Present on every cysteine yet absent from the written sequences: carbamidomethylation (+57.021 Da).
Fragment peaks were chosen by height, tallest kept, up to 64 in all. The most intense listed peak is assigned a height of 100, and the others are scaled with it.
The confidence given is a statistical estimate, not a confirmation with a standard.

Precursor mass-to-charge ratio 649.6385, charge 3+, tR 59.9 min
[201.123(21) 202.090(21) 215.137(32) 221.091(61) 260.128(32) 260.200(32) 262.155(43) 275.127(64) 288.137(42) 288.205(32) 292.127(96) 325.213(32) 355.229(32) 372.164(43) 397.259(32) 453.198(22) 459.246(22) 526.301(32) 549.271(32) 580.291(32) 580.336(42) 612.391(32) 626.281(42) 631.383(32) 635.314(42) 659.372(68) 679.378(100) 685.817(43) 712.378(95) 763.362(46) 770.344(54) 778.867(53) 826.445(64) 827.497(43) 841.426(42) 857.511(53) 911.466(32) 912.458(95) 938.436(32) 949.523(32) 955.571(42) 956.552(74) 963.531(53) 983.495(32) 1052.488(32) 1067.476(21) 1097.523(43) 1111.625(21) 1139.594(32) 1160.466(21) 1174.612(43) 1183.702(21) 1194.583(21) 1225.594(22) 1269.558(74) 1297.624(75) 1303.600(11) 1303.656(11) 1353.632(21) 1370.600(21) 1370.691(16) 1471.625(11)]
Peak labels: 260.200 (y2 +LK); 397.259 (y3 +H); 526.301 (y4 +E); 712.378 (y5 +W); 841.426 (y6 +E); 912.458 (y7 +A); 983.495 (y8 +A); 1097.523 (y9 +N); 549.271 (y9^2+); 685.817 (y12^2+ +TGD); 778.867 (y13^2+ +W); 221.091 (b2 +YG); 292.127 (b3 +A); 626.281 (y11-H2O^2+); 1353.632 (y12-NH3); 770.344 (y13-NH3^2+)
Potential peptides:
1. YGAVWTGDNAAEWEHLK, probability 99%
Formula: C89H123N23O27
Mass error: -1.1 ppm
Explained intensity: 32%
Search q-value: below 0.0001
Stretches of unproven order: Y1-G2, T6-D8, L16-K17

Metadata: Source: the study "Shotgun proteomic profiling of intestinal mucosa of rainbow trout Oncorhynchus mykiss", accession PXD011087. Sample from Oncorhynchus mykiss. Experimental condition: material: posterior intestinal mucosa; treatment: Yersinia ruckeri biotype 1 (CSF007-82) bath exposure; time: 3 days post exposure; extract: FASP tryptic digest. The peptides come from proteins digested with trypsin. Mass spectrometer used: TripleTOF 5600.